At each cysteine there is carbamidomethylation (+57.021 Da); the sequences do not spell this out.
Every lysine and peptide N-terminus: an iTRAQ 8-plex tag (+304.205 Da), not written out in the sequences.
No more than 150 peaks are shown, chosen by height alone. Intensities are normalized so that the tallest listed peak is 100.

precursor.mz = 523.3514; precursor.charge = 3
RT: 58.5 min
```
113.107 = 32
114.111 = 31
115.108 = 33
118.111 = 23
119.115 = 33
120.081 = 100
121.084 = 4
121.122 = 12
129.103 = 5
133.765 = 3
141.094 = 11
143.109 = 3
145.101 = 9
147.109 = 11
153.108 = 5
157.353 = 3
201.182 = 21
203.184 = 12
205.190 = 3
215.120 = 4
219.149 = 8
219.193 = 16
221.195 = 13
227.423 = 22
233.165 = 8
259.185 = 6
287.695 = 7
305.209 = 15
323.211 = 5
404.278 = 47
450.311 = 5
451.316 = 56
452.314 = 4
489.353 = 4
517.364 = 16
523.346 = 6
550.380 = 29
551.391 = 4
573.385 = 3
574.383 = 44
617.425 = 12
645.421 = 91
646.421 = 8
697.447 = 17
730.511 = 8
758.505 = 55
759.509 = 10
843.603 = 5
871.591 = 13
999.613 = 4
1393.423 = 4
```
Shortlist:
1) VLGALLFVK (near certain)
Formula: C62[13C]14H130N16[15N]2O16; Monoisotopic mass: 1567.0323 Da; Error: +0.1 ppm; Share of listed intensity explained: 66%; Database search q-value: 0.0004; Species: Capra hircus; Observed mass: 1567.032 Da; Order not shown by the fragments: none
Fragment annotation: y1 451.316; y2 550.380; y3 697.447; b1 404.278; b2 517.364; b3 574.383; b4 645.421; b5 758.505; b6 871.591; a4 617.425; a5 730.511; precursor+++ 523.346; tag ion 305.209; reporter 113.107; reporter 114.111; reporter 115.108; reporter 118.111; reporter 119.115; reporter 121.122; b4 M+1 646.421; b5 M+1 759.509

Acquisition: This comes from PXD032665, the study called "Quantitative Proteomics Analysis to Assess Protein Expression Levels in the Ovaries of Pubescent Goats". organism=Capra hircus. Conditions of this sample: strain: Anhui white goat; material: ovary; itraq mix: prepubertal and pubertal ovaries. Proteins were proteolysed with trypsin. The experiment used Q Exactive HF as its mass spectrometer.